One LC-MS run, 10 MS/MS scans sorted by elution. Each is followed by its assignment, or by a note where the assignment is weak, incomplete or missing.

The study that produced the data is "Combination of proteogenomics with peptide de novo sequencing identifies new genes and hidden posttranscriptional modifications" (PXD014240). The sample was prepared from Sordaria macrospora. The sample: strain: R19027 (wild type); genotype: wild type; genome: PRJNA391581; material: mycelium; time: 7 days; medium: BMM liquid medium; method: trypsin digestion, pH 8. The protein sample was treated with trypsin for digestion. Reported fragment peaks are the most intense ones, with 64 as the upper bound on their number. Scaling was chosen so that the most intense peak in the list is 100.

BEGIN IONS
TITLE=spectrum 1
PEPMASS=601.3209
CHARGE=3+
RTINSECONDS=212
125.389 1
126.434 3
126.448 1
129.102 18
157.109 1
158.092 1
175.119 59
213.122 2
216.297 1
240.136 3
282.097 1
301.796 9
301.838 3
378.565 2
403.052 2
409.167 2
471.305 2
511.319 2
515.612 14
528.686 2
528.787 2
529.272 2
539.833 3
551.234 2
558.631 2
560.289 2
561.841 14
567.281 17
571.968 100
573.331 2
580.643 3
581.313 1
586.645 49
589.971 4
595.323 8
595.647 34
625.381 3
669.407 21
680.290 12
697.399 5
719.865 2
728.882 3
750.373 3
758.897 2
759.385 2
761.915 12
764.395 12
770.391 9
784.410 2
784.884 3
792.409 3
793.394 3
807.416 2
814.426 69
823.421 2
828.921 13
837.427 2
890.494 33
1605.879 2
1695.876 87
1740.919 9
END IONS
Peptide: KEEAAETPVRPTPAKR, carrying a sodium ion in place of a proton (+21.982 Da) at an undetermined site [probable, 90%]
Protein: PH domain-containing protein (SMACR_00211, A0A8S9A1B3); Protein's organism: Sordaria macrospora
Identified fragments:
- 157.109: y1-H2O
- 158.092: y1-NH3
- 175.119: y1
- 409.167: b3
- 471.305: y4
- 511.319: y9++
- 551.234: b5
- 561.841: y10++
- 567.281: b10++
- 595.323: precursor-H2O+++
- 595.647: precursor-NH3+++
- 669.407: y6
- 680.290: b6
- 697.399: y13++
- 750.373: b14++
- 761.915: y14++
- 814.426: b15++
- 828.921: y15-NH3++
- 837.427: y15++

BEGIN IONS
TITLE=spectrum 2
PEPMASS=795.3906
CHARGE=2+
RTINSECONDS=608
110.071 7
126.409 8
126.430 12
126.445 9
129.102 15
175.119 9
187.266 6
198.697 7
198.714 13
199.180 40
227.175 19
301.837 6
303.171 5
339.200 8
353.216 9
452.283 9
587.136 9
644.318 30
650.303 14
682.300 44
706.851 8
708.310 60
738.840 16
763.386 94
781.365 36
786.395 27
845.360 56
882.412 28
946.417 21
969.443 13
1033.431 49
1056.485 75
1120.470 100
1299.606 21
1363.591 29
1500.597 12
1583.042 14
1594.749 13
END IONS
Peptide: LLGSVSSTHGNSM(ox)GAR [confident, 99%]
Calculated mass: 1588.7628 Da; Share of listed intensity explained: 72%; Protein: WSC domain-containing protein (SMACR_04850, A0A8S8ZXU5); Protein's organism: Sordaria macrospora; Order taken from the database: G3-V5, G10-M13, G14-A15
Identified fragments:
- 110.071: H immonium
- 175.119: y1
- 199.180: a2
- 227.175: b2
- 303.171: y3
- 353.216: b4-H2O
- 452.283: b5-H2O
- 650.303: y14-CH4SO++
- 682.300: y14++
- 708.310: y7
- 738.840: y15++
- 763.386: precursor-CH4SO++
- 781.365: y8-CH4SO
- 786.395: precursor-H2O++
- 845.360: y8
- 882.412: y9-CH4SO
- 946.417: y9
- 969.443: y10-CH4SO
- 1033.431: y10
- 1120.470: y11
- 1363.591: y14

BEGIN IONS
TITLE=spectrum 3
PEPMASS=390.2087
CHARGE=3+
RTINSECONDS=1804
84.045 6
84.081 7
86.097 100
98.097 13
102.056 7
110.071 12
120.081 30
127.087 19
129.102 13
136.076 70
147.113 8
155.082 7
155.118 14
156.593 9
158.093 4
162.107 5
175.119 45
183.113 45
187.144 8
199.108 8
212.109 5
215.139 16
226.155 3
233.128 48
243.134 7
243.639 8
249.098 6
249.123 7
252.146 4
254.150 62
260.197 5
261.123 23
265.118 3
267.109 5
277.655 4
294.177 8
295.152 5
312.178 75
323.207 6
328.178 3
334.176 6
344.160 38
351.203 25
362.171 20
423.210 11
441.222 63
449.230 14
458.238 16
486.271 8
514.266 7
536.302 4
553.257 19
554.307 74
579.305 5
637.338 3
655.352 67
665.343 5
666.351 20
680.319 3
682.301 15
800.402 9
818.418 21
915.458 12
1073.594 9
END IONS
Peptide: (+26)-VGAPYTLEHR [probable, 90%]
Calculated mass: 1167.6037 Da; Share of listed intensity explained: 81%; Protein: Inorganic pyrophosphatase (SMACR_00229, A0A8S9A903); Protein's organism: Sordaria macrospora; Order taken from the database: V1-G2
Identified fragments:
- 84.045: E-H2O immonium
- 86.097: L/I immonium
- 98.097: a1
- 102.056: E immonium
- 110.071: H immonium
- 136.076: Y immonium
- 155.118: a2
- 156.593: y2++
- 158.093: y1-NH3
- 175.119: y1
- 183.113: b2
- 187.144: int(TL-CO)
- 212.109: y3-H2O++
- 215.139: int(TL)
- 226.155: a3
- 233.128: int(PY-CO)
- 243.134: int(LE)
- 249.098: int(EH-H2O)
- 254.150: b3
- 261.123: int(PY)
- 265.118: int(YT)
- 267.109: int(EH)
- 277.655: y4++
- 295.152: y2-NH3
- 312.178: y2
- 323.207: a4
- 328.178: y5++
- 344.160: int(PYT-H2O)
- 351.203: b4
- 362.171: int(PYT)
- 423.210: y3-H2O
- 441.222: y3
- 449.230: y7-H2O++
- 458.238: y7++
- 486.271: a5
- 514.266: b5
- 554.307: y4
- 637.338: y5-H2O
- 655.352: y5
- 800.402: y6-H2O
- 818.418: y6

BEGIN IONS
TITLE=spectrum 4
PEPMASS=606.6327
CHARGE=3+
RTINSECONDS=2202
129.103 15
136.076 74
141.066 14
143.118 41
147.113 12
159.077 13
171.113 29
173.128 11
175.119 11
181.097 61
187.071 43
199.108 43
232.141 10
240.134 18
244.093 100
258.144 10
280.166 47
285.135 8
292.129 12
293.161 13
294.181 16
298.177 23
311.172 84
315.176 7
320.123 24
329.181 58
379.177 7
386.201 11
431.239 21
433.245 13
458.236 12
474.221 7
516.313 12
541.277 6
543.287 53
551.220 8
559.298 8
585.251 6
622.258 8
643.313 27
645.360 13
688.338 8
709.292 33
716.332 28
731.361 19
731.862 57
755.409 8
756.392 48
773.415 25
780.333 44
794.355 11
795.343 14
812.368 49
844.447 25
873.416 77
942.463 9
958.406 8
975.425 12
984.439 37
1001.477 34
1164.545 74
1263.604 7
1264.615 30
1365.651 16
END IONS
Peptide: ADGIPTVYQGQEQHFK [confident, 99%]
Calculated mass: 1816.8744 Da; Share of listed intensity explained: 37%; Protein: alpha-amylase (SMACR_03618, A0A8S9A1M9); Protein's organism: Sordaria macrospora; Order taken from the database: A1-D2, P5-T6, G10-Q11
Identified fragments:
- 129.103: y1-H2O
- 136.076: Y immonium
- 147.113: y1
- 159.077: a2
- 187.071: b2
- 244.093: b3
- 280.166: int(PTV-H2O)
- 294.181: y2
- 298.177: int(PTV)
- 431.239: y3
- 559.298: y4
- 688.338: y5
- 731.361: y12++
- 873.416: y7
- 984.439: y8-NH3
- 1001.477: y8
- 1164.545: y9
- 1263.604: y10

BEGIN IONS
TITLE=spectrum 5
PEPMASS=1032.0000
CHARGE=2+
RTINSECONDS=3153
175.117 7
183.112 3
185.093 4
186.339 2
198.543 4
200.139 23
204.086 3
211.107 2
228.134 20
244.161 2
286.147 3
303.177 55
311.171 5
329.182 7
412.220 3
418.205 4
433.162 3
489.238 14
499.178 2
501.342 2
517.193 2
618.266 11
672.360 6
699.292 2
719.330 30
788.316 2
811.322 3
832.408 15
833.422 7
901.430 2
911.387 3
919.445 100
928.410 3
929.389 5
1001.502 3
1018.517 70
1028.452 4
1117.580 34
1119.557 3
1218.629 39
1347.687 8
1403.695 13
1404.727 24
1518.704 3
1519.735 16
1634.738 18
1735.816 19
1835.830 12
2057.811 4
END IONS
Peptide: NLTTDN(deam)GQTVVSLTEADQR [probable, 85%]
Calculated mass: 2061.9815 Da; Share of listed intensity explained: 76%; Protein: WD40 repeat-like protein (SMACR_05993, A0A8S8ZQU4); Protein's organism: Sordaria macrospora; Order taken from the database: N1-L2, T4-N6, G7-Q8, T14-E15
Identified fragments:
- 175.117: y1
- 200.139: a2
- 211.107: b2-NH3
- 228.134: b2
- 286.147: y2-NH3
- 303.177: y2
- 311.171: b3-H2O
- 329.182: b3
- 412.220: b4-H2O
- 418.205: y3
- 489.238: y4
- 699.292: b7-H2O
- 719.330: y6
- 832.408: y7
- 901.430: y8-H2O
- 919.445: y8
- 928.410: b9-H2O
- 929.389: b9-NH3
- 1001.502: y9-NH3
- 1018.517: y9
- 1028.452: b10-NH3
- 1117.580: y10
- 1218.629: y11
- 1403.695: y13
- 1835.830: y17

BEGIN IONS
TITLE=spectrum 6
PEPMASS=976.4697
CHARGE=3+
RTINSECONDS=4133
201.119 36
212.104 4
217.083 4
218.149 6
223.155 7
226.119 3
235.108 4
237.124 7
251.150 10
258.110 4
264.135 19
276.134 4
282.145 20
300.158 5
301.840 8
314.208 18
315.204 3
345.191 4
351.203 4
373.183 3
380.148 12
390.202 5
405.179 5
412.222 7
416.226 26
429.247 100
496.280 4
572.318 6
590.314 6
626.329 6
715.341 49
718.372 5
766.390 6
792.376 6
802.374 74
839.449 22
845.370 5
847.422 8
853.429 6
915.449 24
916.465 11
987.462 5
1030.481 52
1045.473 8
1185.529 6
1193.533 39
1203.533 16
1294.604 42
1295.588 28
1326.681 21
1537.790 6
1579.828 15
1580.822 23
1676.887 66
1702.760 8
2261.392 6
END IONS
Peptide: TVIFEQESESAPTTITYDISGNDPNAK [probable, 90%]
Calculated mass: 2926.3720 Da; Share of listed intensity explained: 57%; Protein: Superoxide dismutase [Cu-Zn] (SMACR_05035, A0A8S9A5J0); Protein's organism: Sordaria macrospora; Order taken from the database: T1-I3, F4-E5, S8-I15, G21-D23, P24-N25, A26-K27
Identified fragments:
- 212.104: int(PN)
- 217.083: int(ES)
- 218.149: y2
- 258.110: int(EQ)
- 282.145: int(PTT-H2O)
- 300.158: int(PTT)
- 314.208: b3
- 380.148: int(TYD)
- 390.202: int(IFE)
- 405.179: int(FEQ)
- 412.222: y4-NH3
- 429.247: y4
- 572.318: b5-H2O
- 590.314: b5
- 715.341: y7
- 718.372: b6
- 802.374: y8
- 847.422: b7
- 915.449: y9
- 1030.481: y10
- 1045.473: b9-H2O
- 1193.533: y11
- 1203.533: b11-H2O
- 1294.604: y12

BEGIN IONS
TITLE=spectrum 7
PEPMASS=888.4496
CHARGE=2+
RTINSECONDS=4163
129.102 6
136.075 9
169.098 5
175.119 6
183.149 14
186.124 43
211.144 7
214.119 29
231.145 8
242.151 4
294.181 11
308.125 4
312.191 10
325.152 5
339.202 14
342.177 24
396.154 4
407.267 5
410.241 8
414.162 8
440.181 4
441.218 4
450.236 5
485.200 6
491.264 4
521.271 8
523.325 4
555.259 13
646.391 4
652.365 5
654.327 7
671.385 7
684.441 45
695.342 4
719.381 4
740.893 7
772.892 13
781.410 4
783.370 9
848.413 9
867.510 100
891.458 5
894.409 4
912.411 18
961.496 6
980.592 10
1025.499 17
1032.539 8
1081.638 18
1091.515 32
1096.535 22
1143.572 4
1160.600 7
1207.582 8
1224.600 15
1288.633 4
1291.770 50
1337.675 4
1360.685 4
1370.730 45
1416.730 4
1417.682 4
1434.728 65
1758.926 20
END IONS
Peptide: NVQPIQAIEEVNM(ox)FK [probable, 90%]
Calculated mass: 1774.8924 Da; Share of listed intensity explained: 49%; Protein: Nascent polypeptide-associated complex subunit beta (SMACR_02877, A0A8S8ZTW5); Protein's organism: Sordaria macrospora; Order taken from the database: N1-V2, F14-K15
Identified fragments:
- 129.102: y1-H2O
- 186.124: a2
- 214.119: b2
- 294.181: y2
- 325.152: b3-NH3
- 339.202: int(QPI)
- 342.177: b3
- 410.241: int(PIQA)
- 441.218: y3
- 491.264: y4-CH4SO
- 523.325: int(PIQAI)
- 555.259: y4
- 652.365: int(PIQAIE)
- 654.327: y5
- 772.892: y13-H2O++
- 783.370: y6
- 848.413: y7-CH4SO
- 894.409: y7-H2O
- 912.411: y7
- 961.496: y8-CH4SO
- 1025.499: y8
- 1032.539: y9-CH4SO
- 1096.535: y9
- 1160.600: y10-CH4SO
- 1224.600: y10
- 1337.675: y11
- 1370.730: y12-CH4SO
- 1416.730: y12-H2O
- 1434.728: y12

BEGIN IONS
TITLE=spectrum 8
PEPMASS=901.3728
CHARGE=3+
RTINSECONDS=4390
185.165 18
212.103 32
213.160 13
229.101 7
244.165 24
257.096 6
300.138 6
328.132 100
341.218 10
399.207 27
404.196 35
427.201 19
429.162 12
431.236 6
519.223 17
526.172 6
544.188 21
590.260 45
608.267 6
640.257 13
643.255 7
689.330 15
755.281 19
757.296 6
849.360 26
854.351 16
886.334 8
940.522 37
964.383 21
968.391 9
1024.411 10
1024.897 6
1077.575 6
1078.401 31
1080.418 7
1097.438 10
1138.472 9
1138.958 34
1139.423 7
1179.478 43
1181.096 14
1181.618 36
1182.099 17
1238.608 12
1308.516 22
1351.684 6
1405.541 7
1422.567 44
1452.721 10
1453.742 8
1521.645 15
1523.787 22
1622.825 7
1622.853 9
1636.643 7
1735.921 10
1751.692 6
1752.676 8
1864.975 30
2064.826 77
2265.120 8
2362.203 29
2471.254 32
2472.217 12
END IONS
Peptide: C(pyrocam)IAVPNPSEDDVNETNDC(cam)VADC(cam)PK [likely, 75%]
Identified fragments:
- 212.103: int(PN)
- 229.101: a2
- 244.165: y2
- 257.096: b2
- 300.138: a3
- 328.132: b3
- 399.207: a4
- 404.196: y3
- 427.201: b4
- 429.162: int(PSED)
- 519.223: y4
- 544.188: int(PSEDD)
- 590.260: y5
- 640.257: int(PNPSED)
- 643.255: int(PSEDDV)
- 689.330: y6
- 849.360: y7
- 964.383: y8
- 1024.411: y18-NH3++
- 1138.472: y20++
- 1179.478: y10
- 1308.516: y11
- 1405.541: y12-NH3
- 1422.567: y12
- 1521.645: y13
- 1636.643: y14
- 1751.692: y15
- 2064.826: y18

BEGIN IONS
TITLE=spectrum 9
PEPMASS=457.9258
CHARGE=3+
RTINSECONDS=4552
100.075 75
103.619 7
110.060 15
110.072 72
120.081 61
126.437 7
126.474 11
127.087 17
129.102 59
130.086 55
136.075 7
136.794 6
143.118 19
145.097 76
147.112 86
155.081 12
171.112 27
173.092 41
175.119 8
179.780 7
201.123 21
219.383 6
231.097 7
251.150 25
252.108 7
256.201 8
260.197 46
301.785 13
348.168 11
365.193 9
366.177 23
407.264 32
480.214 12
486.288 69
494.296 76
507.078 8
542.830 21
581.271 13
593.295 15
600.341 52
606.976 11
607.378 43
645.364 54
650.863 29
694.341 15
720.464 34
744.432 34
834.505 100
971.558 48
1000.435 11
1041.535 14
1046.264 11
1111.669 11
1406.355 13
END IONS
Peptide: ATDLHNLLSFLK [confident, 99%]
Calculated mass: 1370.7558 Da; Share of listed intensity explained: 70%; Protein: AB hydrolase-1 domain-containing protein (SMACR_09322, A0A8S8ZMF7); Protein's organism: Sordaria macrospora; Order taken from the database: none
Identified fragments:
- 110.072: H immonium
- 120.081: F immonium
- 129.102: y1-H2O
- 130.086: y1-NH3
- 145.097: a2
- 147.112: y1
- 155.081: b2-H2O
- 173.092: b2
- 201.123: int(LS)
- 251.150: int(LH)
- 252.108: int(HN)
- 260.197: y2
- 365.193: int(LHN)
- 366.177: int(DLH)
- 407.264: y3
- 486.288: y8++
- 494.296: y4
- 542.830: y9++
- 600.341: y10++
- 607.378: y5
- 650.863: y11++
- 720.464: y6
- 834.505: y7
- 971.558: y8

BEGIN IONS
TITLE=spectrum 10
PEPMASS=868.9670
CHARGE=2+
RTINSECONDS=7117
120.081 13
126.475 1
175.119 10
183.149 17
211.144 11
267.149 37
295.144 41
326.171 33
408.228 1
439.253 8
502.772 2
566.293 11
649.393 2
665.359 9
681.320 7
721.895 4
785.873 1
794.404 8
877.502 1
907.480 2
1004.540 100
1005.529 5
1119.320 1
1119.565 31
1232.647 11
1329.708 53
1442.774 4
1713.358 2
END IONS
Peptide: FFLPLDPILDIYDR [confident, 99%]
Calculated mass: 1735.9185 Da; Share of listed intensity explained: 97%; Protein: TNT domain-containing protein (SMACR_01206, A0A8S8ZUK3); Protein's organism: Sordaria macrospora; Order taken from the database: I11-D13
Identified fragments:
- 120.081: F immonium
- 175.119: y1
- 183.149: int(LP-CO)
- 211.144: int(LP)
- 267.149: a2
- 295.144: b2
- 326.171: int(PLD)
- 408.228: b3
- 439.253: int(LPLD)
- 502.772: y8++
- 566.293: y4
- 649.393: int(PLDPIL)
- 665.359: y11++
- 681.320: y5
- 721.895: y12++
- 794.404: y6
- 907.480: y7
- 1004.540: y8
- 1119.565: y9
- 1232.647: y10
- 1329.708: y11
- 1442.774: y12